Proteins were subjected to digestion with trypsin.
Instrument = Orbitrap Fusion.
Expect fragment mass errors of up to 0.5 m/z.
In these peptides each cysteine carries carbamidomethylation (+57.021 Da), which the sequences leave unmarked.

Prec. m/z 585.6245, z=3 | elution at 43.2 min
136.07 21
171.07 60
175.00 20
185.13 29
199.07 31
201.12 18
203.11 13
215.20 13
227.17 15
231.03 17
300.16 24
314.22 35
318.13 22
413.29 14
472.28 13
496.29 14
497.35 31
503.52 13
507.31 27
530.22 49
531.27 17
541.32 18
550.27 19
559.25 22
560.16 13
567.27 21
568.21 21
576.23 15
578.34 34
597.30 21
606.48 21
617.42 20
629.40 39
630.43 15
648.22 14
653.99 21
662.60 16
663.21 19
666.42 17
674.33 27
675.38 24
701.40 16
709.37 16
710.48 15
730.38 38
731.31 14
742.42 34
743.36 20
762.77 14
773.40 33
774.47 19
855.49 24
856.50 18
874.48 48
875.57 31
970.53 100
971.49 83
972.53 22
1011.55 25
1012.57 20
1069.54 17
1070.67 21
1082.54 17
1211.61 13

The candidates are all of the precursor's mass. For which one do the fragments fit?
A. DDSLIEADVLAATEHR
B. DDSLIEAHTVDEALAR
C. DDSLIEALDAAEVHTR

Answer: B

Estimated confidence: confident
Fragment annotation:
175.00 y1
203.11 a2
231.03 b2
300.16 b3-H2O
318.13 b3
413.29 y4-NH3
541.32 b10++ or y5-H2O
559.25 y5
597.30 y11-H2O++
606.48 y11++
663.21 b12++ or y12++
674.33 y6
762.77 y14++
773.40 y7
774.47 y7 M+1
874.48 y8
875.57 y8 M+1
1011.55 y9
1012.57 y9 M+1
1082.54 y10
1211.61 y11